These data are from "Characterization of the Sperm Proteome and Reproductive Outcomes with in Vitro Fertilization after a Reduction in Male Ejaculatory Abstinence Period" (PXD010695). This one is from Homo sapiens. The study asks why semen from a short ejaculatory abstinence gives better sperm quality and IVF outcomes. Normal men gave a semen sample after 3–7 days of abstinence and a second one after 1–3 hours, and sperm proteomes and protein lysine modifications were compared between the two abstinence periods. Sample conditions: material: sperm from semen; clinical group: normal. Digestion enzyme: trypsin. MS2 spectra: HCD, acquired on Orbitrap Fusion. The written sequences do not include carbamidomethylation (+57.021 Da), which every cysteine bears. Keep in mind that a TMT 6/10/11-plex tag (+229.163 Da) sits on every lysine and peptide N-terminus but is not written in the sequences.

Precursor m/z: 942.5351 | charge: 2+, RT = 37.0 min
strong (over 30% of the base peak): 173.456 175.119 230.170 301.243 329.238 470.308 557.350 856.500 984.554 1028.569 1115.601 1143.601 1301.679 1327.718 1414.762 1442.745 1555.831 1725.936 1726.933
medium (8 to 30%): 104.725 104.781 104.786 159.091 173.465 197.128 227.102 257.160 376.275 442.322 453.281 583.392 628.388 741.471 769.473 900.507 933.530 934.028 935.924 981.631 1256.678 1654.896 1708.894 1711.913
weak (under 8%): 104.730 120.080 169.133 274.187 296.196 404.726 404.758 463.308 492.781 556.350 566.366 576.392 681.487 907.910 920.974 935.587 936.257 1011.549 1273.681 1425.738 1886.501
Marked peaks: 175.119: y1 +R; 274.187: y2 +V; 470.308: y4 +PV; 583.392: y5 +L; 769.473: y6 +W; 900.507: y7 +M; 1028.569: y8 +Q; 1143.601: y9 +D; 1256.678: y10 +I; 1327.718: y11 +A; 1442.745: y12 +D; 1555.831: y13 +L; 329.238: b1 +V; 442.322: b2 +L; 557.350: b3 +D; 628.388: b4 +A; 741.471: b5 +I; 856.500: b6 +D; 984.554: b7 +Q; 1115.601: b8 +M; 1301.679: b9 +W; 1414.762: b10 +L; 257.160: y2-NH3; 453.281: y4-NH3; 566.366: y5-NH3; 1011.549: y8-NH3; 301.243: a1; 1273.681: a9; 933.530: prec-H2O 2+; 934.028: prec-NH3 2+; 169.133: internal-PV-CO; 197.128: internal-PV; 296.196: internal-PVV; 159.091: imm. W; 230.170: cleaved tag
Leading candidate: VLDAIDQMWLPVVR
Conf.: 99%
Alternatives: none close
PTMs: only the fixed ones
Formula: C84[13C]4H143N20[15N]O22S
Calculated monoisotopic mass: 1883.0542 Da
Share of listed intensity explained: 76%
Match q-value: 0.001
Observed mass: 1883.056 Da
Cleavage: one end was not made by the enzyme
Order taken from the database: P11-V12